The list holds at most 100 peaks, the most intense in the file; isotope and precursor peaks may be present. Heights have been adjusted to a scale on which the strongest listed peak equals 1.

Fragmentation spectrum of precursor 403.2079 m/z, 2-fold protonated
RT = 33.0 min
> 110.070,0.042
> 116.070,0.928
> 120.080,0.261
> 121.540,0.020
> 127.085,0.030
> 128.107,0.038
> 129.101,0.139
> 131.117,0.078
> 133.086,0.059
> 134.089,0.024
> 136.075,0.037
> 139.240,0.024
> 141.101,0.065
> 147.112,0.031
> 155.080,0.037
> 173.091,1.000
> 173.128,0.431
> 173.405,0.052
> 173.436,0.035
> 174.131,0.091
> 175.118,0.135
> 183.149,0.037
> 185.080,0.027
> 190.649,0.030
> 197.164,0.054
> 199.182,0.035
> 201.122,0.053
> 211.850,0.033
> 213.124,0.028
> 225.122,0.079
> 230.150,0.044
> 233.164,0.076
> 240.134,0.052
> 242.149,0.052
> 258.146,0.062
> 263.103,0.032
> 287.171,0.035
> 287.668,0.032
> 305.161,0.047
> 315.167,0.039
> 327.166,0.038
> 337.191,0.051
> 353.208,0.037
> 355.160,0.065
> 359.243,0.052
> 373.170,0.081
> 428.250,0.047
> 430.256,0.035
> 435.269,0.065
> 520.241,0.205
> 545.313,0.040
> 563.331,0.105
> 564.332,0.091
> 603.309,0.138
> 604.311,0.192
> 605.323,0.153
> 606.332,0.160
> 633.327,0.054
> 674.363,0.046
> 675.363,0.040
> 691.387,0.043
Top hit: KEDFLGP
How sure: 0.98
Modifications: none; Calculated mass: 804.4018 Da; Precursor mass error: -0.6 ppm; Bond coverage: 5 of 6; Protein: Plakophilin-3 (PKP3, Q9Y446); Residues: 791-797; Species: Homo sapiens; Observed mass: 804.401 Da
Labelled peaks:
  173.091 y(2)
  116.070 y(1)
  120.080 immonium F
  520.241 b(4)
  373.170 b(3)
  355.160 b(3)-H2O
  258.146 b(2)
  633.327 b(5)
  240.134 b(2)-H2O
  230.150 a(2)
  155.080 y(2)-H2O
  263.103 internal DF

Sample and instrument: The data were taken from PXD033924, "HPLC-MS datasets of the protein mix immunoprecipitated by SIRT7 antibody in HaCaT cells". This one is from Homo sapiens. Recorded for this sample: strain: HaCaT; material: keratinocyte cell lysate; medium: DMEM with 10% fetal bovine serum. Digestion was done with trypsin. Tandem mass spectra were obtained on Orbitrap Fusion by means of HCD fragmentation.